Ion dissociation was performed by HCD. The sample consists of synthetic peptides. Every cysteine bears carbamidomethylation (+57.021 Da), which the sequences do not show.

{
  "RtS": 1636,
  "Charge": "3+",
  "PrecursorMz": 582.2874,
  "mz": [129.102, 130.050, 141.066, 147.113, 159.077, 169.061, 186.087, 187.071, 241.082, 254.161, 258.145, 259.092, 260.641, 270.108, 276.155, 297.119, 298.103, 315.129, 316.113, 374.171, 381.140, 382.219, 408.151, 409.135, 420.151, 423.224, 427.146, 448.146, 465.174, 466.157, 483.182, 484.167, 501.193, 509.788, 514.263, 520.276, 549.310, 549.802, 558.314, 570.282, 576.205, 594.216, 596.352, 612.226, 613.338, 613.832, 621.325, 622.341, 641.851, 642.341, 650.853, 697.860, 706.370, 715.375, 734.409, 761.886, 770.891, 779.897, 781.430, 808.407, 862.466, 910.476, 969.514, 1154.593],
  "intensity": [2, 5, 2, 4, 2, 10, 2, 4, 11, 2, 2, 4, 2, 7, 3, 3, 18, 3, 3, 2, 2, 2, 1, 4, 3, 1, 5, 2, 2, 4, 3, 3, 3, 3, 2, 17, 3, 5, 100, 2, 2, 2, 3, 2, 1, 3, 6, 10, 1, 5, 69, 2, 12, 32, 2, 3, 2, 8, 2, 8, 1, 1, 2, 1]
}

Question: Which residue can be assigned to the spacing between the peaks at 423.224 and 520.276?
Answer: A difference of 97.052 is observed; it matches proline (P), residue mass 97.053.

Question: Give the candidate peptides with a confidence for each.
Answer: EGEEGQPRQLTPFEK
Estimated confidence: firm, 99%
Alternative assignments: none found

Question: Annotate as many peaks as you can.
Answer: y(1)-H2O 129.102, y(1) 147.113, a(2) 159.077, b(2)-H2O 169.061, internal GQ 186.087, b(2) 187.071, internal EE-H2O 241.082, internal PR 254.161, y(2)-H2O 258.145, internal EE 259.092, y(4)++ 260.641, y(2) 276.155, internal EGQ-H2O 297.119, b(3)-H2O 298.103, internal EGQ 315.129, b(3) 316.113, internal PFE 374.171, internal QPR 382.219, y(3) 423.224, b(4)-H2O 427.146, b(5)-H2O 484.167, y(8)++ 509.788, y(4) 520.276, y(9)-H2O++ 549.310, y(9)-NH3++ 549.802, y(9)++ 558.314, internal PRQLT 596.352, b(6)-H2O 612.226, y(10)-H2O++ 613.338, y(10)-NH3++ 613.832, y(5) 621.325, y(10)++ 622.341, y(11)-H2O++ 641.851, y(11)-NH3++ 642.341, y(11)++ 650.853, y(12)-H2O++ 706.370, y(12)++ 715.375, y(6) 734.409, y(13)-H2O++ 770.891, y(13)++ 779.897, y(14)++ 808.407, y(7) 862.466

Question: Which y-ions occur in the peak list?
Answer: y1, y2, y3, y4, y5, y6, y7, y8, y9, y10, y11, y12, y13 and y14.

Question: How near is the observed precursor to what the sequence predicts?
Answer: With a calculated m/z of 582.2882, the error comes to -1.4 ppm.

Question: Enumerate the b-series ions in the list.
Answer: b2 and b3.